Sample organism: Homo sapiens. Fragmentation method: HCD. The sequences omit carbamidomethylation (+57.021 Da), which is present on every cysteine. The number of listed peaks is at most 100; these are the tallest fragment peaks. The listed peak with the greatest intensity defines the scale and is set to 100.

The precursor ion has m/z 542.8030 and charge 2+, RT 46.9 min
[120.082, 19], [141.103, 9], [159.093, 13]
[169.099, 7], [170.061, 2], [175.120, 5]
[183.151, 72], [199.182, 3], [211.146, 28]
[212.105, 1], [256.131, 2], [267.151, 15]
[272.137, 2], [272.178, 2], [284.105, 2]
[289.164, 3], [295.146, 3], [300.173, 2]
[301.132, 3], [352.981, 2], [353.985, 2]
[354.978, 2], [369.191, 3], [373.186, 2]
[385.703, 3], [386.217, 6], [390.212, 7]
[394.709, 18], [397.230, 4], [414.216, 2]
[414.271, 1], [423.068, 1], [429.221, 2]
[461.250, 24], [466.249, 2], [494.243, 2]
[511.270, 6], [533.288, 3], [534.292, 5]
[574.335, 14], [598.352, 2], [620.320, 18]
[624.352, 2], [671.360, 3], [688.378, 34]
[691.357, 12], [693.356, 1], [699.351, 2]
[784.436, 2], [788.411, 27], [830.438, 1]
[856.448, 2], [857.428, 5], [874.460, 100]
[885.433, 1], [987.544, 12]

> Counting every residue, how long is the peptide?
9 residues long.

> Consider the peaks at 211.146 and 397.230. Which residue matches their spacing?
The residue matching the gap of 186.084 is tryptophan (W), residue mass 186.079.

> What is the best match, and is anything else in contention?
PIWNLATNR
Est. probability: 0.99

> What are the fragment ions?
  175.120 y1
  289.164 y2
  390.212 y3
  461.250 y4
  574.335 y5
  688.378 y6
  874.460 y7
  987.544 y8
  211.146 b2
  397.230 b3
  511.270 b4
  624.352 b5
  272.137 y2-NH3
  373.186 y3-NH3
  856.448 y7-H2O
  857.428 y7-NH3
  429.221 y7-NH3++
  494.243 b4-NH3
  183.151 a2
  534.292 precursor-NH3++
  272.178 internal IW-CO
  300.173 internal IW
  301.132 internal WN
  414.216 internal IWN
  159.093 imm W

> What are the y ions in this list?
y1, y2, y3, y4, y5, y6, y7 and y8.